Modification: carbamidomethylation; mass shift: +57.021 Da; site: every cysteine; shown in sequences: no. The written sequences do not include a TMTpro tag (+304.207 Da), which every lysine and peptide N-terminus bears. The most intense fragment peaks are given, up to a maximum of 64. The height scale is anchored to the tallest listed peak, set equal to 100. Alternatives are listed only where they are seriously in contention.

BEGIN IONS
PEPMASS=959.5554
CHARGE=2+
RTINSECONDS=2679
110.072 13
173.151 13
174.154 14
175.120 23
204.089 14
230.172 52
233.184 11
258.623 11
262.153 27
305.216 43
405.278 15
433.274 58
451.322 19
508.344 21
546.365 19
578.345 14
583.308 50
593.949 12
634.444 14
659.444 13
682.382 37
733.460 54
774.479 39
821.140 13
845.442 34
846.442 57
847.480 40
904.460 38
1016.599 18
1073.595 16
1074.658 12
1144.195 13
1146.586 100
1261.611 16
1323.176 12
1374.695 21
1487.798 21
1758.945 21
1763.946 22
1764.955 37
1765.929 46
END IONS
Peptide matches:
#1 YDVYLINPQGK (prob. 0.99)
Calculated monoisotopic mass: 1917.0857 Da | Explained intensity: 23% | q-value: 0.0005 | Source protein: Methyl-CpG-binding protein 2 (Mecp2, Q9Z2D6) | Location: 120-130 | Protein's organism: Mus musculus
Ion assignments:
y1+ +K 451.322
y2+ +G 508.344
y4+ +PQ 733.460
b2+ +YD 583.308
b3+ +V 682.382
b4+ +Y 845.442
intact tag 305.216

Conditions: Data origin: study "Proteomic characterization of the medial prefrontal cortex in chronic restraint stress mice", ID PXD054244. Organism of origin: Mus musculus. Digestion enzyme: trypsin. Acquisition was done on Orbitrap Fusion Lumos.